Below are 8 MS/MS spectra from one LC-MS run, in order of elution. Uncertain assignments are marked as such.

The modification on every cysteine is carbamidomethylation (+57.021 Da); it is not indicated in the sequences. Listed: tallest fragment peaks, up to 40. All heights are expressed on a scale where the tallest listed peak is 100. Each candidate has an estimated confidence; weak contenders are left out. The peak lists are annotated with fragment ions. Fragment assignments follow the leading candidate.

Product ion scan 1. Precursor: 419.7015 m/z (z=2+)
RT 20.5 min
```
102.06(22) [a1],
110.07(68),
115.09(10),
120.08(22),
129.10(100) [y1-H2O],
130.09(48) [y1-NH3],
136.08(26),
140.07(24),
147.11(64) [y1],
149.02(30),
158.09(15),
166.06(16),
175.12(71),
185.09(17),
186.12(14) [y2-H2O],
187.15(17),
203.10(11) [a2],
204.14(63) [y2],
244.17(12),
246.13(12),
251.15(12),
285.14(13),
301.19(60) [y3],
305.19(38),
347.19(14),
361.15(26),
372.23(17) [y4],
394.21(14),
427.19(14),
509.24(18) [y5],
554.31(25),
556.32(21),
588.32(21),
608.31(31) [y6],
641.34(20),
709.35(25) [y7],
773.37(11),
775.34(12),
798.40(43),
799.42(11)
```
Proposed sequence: ETVDAPGK and a sodium ion in place of a proton (+21.982 Da), position not fixed by the fragments [probable]
Neutral mass: 837.388 Da

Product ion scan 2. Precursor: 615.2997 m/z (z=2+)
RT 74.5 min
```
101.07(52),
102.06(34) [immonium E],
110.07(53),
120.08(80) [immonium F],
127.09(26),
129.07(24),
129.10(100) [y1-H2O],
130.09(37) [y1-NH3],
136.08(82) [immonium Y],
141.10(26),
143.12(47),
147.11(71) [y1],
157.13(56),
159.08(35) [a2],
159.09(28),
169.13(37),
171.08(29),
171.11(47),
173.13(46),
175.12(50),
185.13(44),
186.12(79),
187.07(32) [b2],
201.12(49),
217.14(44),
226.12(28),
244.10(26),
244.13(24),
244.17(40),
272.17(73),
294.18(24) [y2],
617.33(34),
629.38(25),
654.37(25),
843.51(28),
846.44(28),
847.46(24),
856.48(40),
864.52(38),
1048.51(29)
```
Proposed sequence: DAASVAAEGYFK via the M+1 peak [outside chance]; alternatively TNNNNNNSIPK [outside chance]
The fragments do not clearly separate these candidates.
Neutral mass: 1228.585 Da (M+1 peak)

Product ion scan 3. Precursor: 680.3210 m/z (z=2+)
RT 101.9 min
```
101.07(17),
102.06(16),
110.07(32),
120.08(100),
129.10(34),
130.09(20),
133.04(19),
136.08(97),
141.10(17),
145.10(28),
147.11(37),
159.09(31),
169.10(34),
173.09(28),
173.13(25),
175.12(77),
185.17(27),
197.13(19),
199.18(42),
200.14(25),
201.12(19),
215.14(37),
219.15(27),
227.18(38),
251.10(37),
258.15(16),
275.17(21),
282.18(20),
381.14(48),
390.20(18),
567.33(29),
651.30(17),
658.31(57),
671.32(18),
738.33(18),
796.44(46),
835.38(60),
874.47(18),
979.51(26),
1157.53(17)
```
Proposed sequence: no confident match
Neutral mass: 1358.627 Da

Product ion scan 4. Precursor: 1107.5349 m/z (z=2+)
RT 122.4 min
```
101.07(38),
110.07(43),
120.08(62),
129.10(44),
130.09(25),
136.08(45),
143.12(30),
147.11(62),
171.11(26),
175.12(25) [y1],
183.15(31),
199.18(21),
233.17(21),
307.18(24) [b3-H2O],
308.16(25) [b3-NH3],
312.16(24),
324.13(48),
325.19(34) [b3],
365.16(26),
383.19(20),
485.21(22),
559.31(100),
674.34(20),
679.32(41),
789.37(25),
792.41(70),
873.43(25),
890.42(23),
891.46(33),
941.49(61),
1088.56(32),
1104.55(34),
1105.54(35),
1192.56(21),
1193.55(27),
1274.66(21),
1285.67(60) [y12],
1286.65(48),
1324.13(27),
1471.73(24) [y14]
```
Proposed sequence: NPICANAADPAGDALNLMVER via the M+2 peak [uncertain]
Neutral mass: 2213.055 Da (M+2 peak)

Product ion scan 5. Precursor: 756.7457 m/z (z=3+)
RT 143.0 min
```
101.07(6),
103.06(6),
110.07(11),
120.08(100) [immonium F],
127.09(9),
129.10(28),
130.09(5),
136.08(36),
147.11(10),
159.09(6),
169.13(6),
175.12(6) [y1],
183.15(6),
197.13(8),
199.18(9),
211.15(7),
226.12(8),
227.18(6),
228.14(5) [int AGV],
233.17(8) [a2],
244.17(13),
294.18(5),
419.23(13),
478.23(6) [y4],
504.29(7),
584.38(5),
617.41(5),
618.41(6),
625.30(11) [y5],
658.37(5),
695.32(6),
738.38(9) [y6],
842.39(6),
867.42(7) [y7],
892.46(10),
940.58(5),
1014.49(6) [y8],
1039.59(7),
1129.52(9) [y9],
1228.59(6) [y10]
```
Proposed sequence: FIKPVLNAGVVDFEIFSESR via the M+1 peak [probable]
Intensity explained: 40%
Cleavages seen: 8 of 19
Neutral mass: 2267.215 Da (M+1 peak)
Order not fixed by the main ion series: F1-V10, S17-S19

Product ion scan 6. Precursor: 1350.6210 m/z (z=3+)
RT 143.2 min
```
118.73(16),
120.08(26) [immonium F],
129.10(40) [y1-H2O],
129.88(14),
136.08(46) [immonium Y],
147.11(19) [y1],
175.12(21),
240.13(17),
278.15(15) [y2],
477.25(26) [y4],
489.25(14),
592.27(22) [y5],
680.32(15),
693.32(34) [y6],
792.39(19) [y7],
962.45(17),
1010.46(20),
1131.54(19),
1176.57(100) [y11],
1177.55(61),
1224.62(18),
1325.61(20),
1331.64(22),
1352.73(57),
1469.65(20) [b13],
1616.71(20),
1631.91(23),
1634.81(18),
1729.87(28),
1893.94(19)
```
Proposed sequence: KFIESETGADYLDFLYNNAGQSCTFPATDVTDAQMK via the M+2 peak [uncertain]; alternatively KFIESETGADYLDFLYN[+0.9840]NAGQSCTFPATDVTDAQMK via the M+1 peak [outside chance]; alternatively KFIESETGADYLDFLYNN[+0.9840]AGQSCTFPATDVTDAQMK via the M+1 peak [outside chance]
A deamidated peptide is hard to tell from a heavier isotope of the unmodified one.
Neutral mass: 4048.841 Da (M+2 peak)

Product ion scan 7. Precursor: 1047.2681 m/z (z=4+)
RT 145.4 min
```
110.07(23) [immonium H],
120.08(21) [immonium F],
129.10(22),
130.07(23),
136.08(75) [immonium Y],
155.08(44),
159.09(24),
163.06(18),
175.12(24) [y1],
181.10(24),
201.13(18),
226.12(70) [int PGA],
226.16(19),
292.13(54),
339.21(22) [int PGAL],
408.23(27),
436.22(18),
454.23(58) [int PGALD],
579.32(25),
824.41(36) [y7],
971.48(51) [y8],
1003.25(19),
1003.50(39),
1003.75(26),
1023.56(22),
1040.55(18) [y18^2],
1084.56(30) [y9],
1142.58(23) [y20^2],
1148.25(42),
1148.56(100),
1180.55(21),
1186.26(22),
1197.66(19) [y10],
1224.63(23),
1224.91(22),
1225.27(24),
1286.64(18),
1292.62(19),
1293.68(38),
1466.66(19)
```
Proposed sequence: SSPGALDLPEEDFQEHFGFPKPSTDKELIFYCLGGVR via the M+3 peak [uncertain]
Neutral mass: 4185.043 Da (M+3 peak)

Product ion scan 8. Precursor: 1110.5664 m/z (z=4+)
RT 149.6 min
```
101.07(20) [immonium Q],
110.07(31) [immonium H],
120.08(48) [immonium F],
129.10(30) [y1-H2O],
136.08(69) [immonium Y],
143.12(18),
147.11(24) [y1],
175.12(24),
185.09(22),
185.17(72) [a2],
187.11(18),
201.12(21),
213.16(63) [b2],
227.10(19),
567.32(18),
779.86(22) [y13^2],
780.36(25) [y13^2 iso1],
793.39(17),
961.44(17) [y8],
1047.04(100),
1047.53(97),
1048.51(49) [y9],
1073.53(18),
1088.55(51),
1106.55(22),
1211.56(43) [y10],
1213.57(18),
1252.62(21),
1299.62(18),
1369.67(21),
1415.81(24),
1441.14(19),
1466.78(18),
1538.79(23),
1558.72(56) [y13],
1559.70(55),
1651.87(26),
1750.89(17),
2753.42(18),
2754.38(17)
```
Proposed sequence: VLVDSTEFN[+0.9840]QFALPLHKPYLPEIVQPSYYSQYTSTSFK via the M+1 peak [outside chance]; alternatively VLVDSTEFNQFALPLHKPYLPEIVQPSYYSQYTSTSFK via the M+2 peak [outside chance]; alternatively VLVDSTEFNQ[+0.9840]FALPLHKPYLPEIVQPSYYSQYTSTSFK via the M+1 peak [outside chance]; alternatively VLVDSTEFNQFALPLHKPYLPEIVQ[+0.9840]PSYYSQYTSTSFK via the M+1 peak [outside chance]
A deamidated peptide is hard to tell from a heavier isotope of the unmodified one.
Neutral mass: 4438.236 Da (M+1 peak)

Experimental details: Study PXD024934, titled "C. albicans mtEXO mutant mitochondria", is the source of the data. The sample material stems from Candida albicans. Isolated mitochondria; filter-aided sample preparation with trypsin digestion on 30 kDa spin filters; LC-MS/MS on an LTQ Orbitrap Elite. The sample: material: isolated mitochondria; extract: FASP trypsin digest. Enzyme: trypsin. The peptide ions were fragmented by HCD; the mass spectrometer was LTQ Orbitrap Elite.